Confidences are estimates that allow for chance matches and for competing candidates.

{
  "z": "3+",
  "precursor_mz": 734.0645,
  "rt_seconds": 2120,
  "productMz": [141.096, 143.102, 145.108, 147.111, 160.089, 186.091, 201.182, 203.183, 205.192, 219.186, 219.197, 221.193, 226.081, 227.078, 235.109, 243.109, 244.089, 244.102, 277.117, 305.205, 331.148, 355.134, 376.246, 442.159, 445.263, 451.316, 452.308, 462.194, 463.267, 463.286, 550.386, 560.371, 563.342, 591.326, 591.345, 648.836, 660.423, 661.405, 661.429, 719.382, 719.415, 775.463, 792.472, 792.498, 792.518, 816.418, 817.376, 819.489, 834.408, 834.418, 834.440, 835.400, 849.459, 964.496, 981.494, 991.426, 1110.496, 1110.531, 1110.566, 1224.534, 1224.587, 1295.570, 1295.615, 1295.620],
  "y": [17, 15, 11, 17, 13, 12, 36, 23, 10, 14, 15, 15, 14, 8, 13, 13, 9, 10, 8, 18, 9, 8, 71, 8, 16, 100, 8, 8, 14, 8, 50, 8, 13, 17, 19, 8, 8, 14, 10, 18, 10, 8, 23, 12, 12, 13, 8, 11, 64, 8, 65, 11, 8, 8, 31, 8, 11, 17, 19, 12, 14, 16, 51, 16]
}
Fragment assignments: 451.316: y(1) | 550.386: y(2) | 792.498: y(4) | 376.246: b(1) | 463.286: b(2) | 591.345: b(3) | 834.418: b(5) | 981.494: b(6) | 1110.531: b(7) | 1224.587: b(8) | 1295.615: b(9) | 661.429: y(3)-NH3 | 775.463: y(4)-NH3 | 445.263: b(2)-H2O | 816.418: b(5)-H2O | 563.342: a(3) | 462.194: internal FENA
Rank 1: [iTRAQ8plex]-ASQQDFENALNQVK[iTRAQ8plex]
Estimated probability: 0.99
Elemental formula: C81[13C]14H154N26[15N]2O31 | Precursor mass error: -1.3 ppm | Backbone bonds with an ion: 11 of 13 | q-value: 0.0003 | Species: Mus musculus | Observed mass: 2199.172 Da | Residues whose order the peaks leave open: Q4-D5, N11-Q12

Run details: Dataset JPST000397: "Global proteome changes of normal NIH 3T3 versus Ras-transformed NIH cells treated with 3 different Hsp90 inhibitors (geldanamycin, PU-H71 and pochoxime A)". Sampled organism(s): Mus musculus. Sample conditions: material: cultured fibroblast cells; time: 24 h treatment; medium: DMEM with 10% fetal bovine serum; mixed in run: normal NIH-3T3 and Ras-transformed NIH-3T3 cells treated with vehicle (DMSO), geldanamycin, PU-H71 or pochoxime A. Digestion: trypsin. Instrument = TripleTOF 5600.